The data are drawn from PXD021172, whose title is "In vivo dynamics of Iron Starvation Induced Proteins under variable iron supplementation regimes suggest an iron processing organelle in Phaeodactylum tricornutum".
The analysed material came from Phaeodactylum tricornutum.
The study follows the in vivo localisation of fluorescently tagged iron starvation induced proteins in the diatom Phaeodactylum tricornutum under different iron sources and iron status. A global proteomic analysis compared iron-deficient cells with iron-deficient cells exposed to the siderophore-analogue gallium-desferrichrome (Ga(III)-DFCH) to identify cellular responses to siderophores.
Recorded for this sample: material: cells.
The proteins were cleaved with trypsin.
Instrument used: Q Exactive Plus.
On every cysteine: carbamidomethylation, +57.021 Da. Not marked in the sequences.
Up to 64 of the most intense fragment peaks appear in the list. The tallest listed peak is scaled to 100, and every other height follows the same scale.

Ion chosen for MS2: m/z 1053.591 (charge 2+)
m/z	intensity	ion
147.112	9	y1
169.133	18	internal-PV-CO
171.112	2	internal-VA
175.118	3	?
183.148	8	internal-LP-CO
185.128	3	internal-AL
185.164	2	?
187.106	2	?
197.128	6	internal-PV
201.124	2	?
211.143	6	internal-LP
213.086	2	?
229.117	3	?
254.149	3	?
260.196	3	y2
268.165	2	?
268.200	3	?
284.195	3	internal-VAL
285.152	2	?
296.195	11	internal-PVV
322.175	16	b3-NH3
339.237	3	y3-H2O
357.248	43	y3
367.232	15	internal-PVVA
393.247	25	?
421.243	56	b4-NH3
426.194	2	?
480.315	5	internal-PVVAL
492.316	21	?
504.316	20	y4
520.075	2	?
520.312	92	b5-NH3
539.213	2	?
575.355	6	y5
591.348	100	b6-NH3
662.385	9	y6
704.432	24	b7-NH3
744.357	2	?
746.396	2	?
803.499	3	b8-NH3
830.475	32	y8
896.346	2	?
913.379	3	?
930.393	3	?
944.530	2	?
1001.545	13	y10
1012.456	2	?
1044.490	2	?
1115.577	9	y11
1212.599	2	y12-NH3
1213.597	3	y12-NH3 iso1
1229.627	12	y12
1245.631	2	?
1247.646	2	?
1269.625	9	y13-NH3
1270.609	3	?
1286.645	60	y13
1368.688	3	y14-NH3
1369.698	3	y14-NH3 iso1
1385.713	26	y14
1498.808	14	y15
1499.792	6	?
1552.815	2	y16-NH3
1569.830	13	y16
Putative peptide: QLPVVALVGNNGNPASAFPLK - 0.99
Modifications: none | Monoisotopic mass: 2105.1633 Da | Intensity explained: 86% | Cleavages seen: 14 of 20 | Protein match: Frustulin 3 (Fru3, B7FWP1) | Position in protein: 46-66 | Taxon: Phaeodactylum tricornutum